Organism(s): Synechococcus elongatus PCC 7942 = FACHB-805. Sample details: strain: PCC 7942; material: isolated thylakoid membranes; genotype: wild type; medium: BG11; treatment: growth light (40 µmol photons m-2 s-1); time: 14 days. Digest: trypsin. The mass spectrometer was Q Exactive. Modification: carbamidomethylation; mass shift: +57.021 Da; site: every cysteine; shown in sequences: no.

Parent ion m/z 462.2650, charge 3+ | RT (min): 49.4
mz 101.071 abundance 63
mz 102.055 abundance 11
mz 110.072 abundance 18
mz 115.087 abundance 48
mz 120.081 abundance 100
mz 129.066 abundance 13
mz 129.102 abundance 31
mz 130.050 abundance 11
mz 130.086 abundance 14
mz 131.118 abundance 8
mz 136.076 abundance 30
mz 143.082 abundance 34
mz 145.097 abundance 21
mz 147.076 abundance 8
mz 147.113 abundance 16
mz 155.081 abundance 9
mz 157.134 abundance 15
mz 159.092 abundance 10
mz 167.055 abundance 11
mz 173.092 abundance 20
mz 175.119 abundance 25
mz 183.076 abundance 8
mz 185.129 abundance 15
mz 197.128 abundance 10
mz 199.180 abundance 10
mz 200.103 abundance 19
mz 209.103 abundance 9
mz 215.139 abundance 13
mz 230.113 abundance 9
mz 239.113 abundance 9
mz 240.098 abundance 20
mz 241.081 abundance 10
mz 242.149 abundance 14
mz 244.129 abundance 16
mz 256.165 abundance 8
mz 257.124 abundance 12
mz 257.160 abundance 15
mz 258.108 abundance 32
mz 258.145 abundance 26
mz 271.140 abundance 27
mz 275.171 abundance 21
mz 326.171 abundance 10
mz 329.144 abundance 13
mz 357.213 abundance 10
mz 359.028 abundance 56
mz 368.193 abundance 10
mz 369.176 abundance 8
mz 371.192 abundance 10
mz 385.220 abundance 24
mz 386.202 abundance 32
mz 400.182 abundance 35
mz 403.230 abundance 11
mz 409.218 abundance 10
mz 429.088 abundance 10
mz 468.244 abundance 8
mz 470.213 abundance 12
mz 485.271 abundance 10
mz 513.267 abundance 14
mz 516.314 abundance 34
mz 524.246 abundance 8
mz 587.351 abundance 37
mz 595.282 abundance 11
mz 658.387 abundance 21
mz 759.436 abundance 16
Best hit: AAQEILTAALQQK
Match confidence: almost certain, 99%
Lower-ranked matches: none found
Molecular formula: C60H105N17O20
Calculated monoisotopic mass: 1383.7722 Da
Precursor mass error: +0.7 ppm
Backbone bonds with an ion: 11 of 12
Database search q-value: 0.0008
Neutral mass: 1383.773 Da
Matched peaks:
* 147.113 = y1
* 275.171 = y2
* 403.230 = y3
* 516.314 = y4
* 587.351 = y5
* 658.387 = y6
* 759.436 = y7
* 143.082 = b2
* 271.140 = b3
* 400.182 = b4
* 513.267 = b5
* 129.102 = y1-H2O
* 130.086 = y1-NH3
* 257.160 = y2-H2O
* 258.145 = y2-NH3
* 385.220 = y3-H2O
* 386.202 = y3-NH3
* 115.087 = a2
* 485.271 = a5
* 244.129 = internal TAA
* 256.165 = internal AAL
* 329.144 = internal AQE
* 357.213 = internal LTAA
* 371.192 = internal QEI
* 101.071 = immonium Q
* 102.055 = immonium E